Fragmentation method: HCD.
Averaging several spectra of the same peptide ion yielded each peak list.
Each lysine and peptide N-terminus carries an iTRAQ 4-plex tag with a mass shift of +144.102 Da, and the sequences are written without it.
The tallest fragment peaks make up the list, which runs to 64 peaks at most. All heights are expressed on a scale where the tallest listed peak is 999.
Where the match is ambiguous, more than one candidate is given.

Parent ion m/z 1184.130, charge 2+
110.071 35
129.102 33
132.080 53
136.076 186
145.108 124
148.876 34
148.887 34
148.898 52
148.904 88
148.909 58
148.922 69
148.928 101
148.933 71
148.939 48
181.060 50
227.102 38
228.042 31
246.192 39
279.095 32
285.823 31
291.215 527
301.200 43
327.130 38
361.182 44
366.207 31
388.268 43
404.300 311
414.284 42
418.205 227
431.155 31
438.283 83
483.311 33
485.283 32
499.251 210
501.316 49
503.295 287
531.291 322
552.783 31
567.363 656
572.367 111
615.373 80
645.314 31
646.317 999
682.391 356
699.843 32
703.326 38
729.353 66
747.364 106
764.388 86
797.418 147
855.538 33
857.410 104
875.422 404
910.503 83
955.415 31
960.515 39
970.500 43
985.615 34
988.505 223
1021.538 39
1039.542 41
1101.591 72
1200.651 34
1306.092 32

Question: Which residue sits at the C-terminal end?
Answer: Lysine [K].

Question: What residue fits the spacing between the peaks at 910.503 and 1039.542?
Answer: The step is 129.039; glutamate (E) has residue mass 129.043 and matches it.

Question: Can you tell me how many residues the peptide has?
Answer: Its length is 18 residues.

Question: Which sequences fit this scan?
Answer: ESGIDTQLLVQEIDDYLK
Probability: 99%

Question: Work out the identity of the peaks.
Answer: 136.076 [imm Y] | 145.108 [whole tag] | 279.095 [internal-DY] | 291.215 [y1] | 361.182 [b2] | 404.300 [y2] | 418.205 [b3] | 503.295 [a4] | 531.291 [b4] | 567.363 [y3] | 646.317 [b5] | 682.391 [y4] | 729.353 [b6-H2O] | 747.364 [b6] | 797.418 [y5] | 857.410 [b7-H2O] | 875.422 [b7] | 910.503 [y6] | 960.515 [a8] | 970.500 [b8-H2O] | 988.505 [b8] | 1021.538 [y7-H2O] | 1039.542 [y7] | 1101.591 [b9] | 1200.651 [b10]